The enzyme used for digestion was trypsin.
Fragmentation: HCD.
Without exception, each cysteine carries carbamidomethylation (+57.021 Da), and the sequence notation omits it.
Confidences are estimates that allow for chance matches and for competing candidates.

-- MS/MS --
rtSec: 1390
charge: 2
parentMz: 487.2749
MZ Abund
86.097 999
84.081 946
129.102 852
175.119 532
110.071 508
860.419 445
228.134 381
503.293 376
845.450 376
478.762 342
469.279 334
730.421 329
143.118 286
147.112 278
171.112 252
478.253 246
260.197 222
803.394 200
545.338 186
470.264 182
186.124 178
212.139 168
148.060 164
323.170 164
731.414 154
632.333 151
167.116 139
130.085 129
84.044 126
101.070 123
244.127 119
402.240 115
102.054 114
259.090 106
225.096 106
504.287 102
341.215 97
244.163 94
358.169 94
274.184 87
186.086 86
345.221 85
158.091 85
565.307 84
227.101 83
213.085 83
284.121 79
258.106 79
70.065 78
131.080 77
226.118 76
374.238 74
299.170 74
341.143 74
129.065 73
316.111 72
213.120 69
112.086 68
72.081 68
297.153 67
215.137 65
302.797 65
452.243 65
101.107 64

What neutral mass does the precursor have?
972.535 Da, calculated as (m/z − 1.00728) × 2.

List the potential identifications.
KDGQSLGIR (very high, 99%)

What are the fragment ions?
175.119 y1
345.221 y3
545.338 y5
730.421 y7
845.450 y8
244.127 b2
158.091 y1-NH3
226.118 b2-H2O
227.101 b2-NH3
284.121 b3-NH3
101.107 a1
478.762 precursor-NH3 2+
84.044 immonium Q-NH3
84.081 immonium K-NH3
86.097 immonium L/I
101.070 immonium Q
112.086 immonium R-NH3

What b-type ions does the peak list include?
b2.